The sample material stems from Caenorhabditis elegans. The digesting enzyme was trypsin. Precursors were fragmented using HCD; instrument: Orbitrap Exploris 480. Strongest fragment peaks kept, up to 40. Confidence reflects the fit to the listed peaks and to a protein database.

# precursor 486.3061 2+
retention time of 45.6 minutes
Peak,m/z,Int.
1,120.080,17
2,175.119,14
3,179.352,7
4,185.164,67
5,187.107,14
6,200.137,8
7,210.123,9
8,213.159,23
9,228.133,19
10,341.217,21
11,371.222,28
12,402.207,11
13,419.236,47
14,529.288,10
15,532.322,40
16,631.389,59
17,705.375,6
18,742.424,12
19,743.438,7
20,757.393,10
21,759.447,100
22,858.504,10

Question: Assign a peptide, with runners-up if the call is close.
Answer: IVQVLPFR (prob. 99%)

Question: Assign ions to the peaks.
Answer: 120.080 is imm. F; 175.119 is y1; 185.164 is a2; 200.137 is VQ-CO internal; 213.159 is b2; 228.133 is VQ internal; 341.217 is b3; 402.207 is y3-NH3; 419.236 is y3; 532.322 is y4; 631.389 is y5; 742.424 is y6-NH3; 759.447 is y6

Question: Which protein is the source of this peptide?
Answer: UBA domain-containing protein (CELE_T24B8.7, G5EG81), residues 2536 to 2543.

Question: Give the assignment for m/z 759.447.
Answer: What appears at m/z 759.447 is y6, namely the last 6 residues (QVLPFR), charge 1+.